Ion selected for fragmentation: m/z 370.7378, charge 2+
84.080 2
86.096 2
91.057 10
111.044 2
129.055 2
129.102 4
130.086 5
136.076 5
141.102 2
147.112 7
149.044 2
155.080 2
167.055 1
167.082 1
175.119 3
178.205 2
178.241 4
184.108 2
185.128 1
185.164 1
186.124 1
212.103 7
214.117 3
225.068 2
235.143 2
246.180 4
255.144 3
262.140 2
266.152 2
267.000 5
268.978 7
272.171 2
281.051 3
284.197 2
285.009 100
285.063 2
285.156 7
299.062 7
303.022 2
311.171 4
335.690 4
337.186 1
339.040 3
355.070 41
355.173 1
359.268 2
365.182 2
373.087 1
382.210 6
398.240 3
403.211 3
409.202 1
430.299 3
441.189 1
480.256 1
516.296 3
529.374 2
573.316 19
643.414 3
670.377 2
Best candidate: PNVALVK, probable
Chemical formula: C34H61N9O9; Explained intensity: 16%; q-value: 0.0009; Source protein: MDAR (A0A0A7TUT8); Precursor neutral mass: 739.461 Da
Interpreted peaks:
147.112 y1
246.180 y2
359.268 y3
430.299 y4
529.374 y5
643.414 y6
212.103 b2
311.171 b3
382.210 b4
129.102 y1-H2O
130.086 y1-NH3
365.182 b4-NH3
184.108 a2
84.080 immonium K-NH3
86.096 immonium L/I

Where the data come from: Biological source: Pyropia haitanensis. The study asks how the intertidal red alga Neoporphyra haitanensis responds at the protein level to desiccation and rehydration cycling. Thalli were air-dried to set relative water contents and then rehydrated. These runs compare fully hydrated thalli with thalli dried to 5% relative water content, using label-free proteomics. Proteins were proteolysed with trypsin. Measured on Orbitrap Fusion Lumos (HCD).